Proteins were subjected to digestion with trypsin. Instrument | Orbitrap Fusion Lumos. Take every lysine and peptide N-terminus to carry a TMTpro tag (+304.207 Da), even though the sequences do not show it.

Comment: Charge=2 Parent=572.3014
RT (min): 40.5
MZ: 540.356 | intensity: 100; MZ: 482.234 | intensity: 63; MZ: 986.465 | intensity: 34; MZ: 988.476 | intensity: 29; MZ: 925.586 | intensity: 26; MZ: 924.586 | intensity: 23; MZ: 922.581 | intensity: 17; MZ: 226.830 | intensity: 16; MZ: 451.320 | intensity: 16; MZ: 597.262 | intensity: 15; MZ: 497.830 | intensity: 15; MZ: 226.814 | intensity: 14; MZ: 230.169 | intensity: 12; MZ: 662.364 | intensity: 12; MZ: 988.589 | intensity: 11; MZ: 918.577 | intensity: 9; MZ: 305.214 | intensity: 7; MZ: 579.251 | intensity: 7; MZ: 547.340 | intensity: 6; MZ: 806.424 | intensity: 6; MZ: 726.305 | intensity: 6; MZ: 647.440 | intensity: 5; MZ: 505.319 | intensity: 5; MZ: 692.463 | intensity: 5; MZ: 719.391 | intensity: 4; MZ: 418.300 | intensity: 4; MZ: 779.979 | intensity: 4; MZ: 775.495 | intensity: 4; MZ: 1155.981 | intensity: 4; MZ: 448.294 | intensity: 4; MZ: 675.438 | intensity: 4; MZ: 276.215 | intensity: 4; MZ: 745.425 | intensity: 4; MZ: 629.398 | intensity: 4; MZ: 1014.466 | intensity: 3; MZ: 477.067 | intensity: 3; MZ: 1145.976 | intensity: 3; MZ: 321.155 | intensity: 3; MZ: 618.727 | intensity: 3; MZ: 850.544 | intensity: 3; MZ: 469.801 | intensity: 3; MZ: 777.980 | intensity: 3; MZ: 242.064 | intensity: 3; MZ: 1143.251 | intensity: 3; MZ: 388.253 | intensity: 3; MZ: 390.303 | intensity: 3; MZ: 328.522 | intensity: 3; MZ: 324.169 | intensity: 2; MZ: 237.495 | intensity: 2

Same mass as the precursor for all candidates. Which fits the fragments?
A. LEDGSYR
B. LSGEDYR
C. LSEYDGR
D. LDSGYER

Answer A: LEDGSYR. The b and y ions that match come to 8 for A, 3 for B, 2 for C and 2 for D.

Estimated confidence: 99%
Peak assignments:
305.214,whole tag
321.155,y2-NH3
390.303,a1
418.300,b1
482.234,y4
547.340,b2
579.251,y5-H2O
597.262,y5
662.364,b3
719.391,b4
726.305,y6
806.424,b5